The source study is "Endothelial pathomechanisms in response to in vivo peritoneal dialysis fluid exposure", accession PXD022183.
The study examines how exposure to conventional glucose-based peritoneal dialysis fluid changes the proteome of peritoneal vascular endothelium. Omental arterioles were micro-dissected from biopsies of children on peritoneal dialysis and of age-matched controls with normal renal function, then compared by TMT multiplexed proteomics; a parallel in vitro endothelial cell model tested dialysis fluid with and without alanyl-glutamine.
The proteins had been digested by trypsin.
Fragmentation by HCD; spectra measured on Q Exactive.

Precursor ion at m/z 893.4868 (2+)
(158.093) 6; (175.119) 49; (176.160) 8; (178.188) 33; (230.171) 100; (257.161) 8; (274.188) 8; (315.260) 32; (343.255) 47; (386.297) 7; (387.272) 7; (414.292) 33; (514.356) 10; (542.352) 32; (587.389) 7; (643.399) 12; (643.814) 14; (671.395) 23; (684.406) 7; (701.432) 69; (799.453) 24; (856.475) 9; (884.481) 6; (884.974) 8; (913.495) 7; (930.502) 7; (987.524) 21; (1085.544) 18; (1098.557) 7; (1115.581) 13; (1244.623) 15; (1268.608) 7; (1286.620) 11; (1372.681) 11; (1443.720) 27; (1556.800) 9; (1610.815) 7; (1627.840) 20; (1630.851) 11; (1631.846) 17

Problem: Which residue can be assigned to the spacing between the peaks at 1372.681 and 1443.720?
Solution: Here the gap is 71.039, a match for alanine (A) with its residue mass of 71.037.

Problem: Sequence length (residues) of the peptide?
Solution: 15 residues.

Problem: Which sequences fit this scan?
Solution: [TMT6plex]-LAQEQGGGDNSLLVR 99%

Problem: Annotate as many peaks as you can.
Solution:
158.09	y1-NH3
175.12	y1
230.17	cleaved tag
257.16	y2-NH3
274.19	y2
315.26	a1
343.26	b1
386.30	a2
387.27	y3
414.29	b2
514.36	a3
542.35	b3
587.39	y5
643.40	a4
671.40	b4
684.41	y6-NH3
701.43	y6
799.45	b5
856.48	b6
884.48	precursor-H2O²⁺
884.97	precursor-NH3²⁺
913.50	b7
930.50	y9
987.52	y10
1085.54	b9
1098.56	y11-NH3
1115.58	y11
1244.62	y12
1268.61	b11-H2O
1286.62	b11
1372.68	y13
1443.72	y14

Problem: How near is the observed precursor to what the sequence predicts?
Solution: Since the calculated m/z is 893.4865, the error works out to +0.4 ppm.